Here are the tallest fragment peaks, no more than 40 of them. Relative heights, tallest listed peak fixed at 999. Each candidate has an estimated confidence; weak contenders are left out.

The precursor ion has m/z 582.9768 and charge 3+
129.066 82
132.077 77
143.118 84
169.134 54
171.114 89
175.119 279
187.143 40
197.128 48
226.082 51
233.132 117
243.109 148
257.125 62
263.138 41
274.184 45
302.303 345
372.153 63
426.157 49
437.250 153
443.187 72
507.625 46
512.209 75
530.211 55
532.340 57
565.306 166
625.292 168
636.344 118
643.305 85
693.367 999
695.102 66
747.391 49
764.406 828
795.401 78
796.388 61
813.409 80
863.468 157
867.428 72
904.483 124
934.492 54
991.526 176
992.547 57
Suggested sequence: NQEASIIGAVAGAQYVR
Assignment confidence: 65%
Other possibilities: NQEASILGAVAGAQYVR, probability 35%
Identified fragments, assuming the first: 129.07: int(GA); 143.12: int(IG-CO); 171.11: int(IG); 175.12: y1; 226.08: b2-NH3; 243.11: b2; 257.13: int(GAQ); 263.14: int(YV); 274.18: y2; 372.15: b3; 426.16: b4-NH3; 437.25: y3; 443.19: b4; 512.21: b5-H2O; 530.21: b5; 565.31: y4; 625.29: b6-H2O; 636.34: y5; 643.31: b6; 693.37: y6; 747.39: y7-NH3; 764.41: y7; 795.40: b8-H2O; 796.39: b8-NH3; 813.41: b8; 863.47: y8; 867.43: b9-NH3; 934.49: y9; 991.53: y10

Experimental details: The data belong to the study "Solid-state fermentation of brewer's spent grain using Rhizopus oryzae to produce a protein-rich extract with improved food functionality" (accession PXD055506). Organisms in this study: Hordeum vulgare and Rhizopus arrhizus. Proteins extracted in iST PreOmics Lyse buffer with focused ultrasonication, digested with the iST PreOmics kit; LC-MS/MS on a Q Exactive HF. Conditions of this sample: treatment: solid-state fermentation with Rhizopus oryzae; material: brewer's spent grain. Proteins were cut into peptides with trypsin. MS2 spectra: HCD, acquired on Q Exactive HF.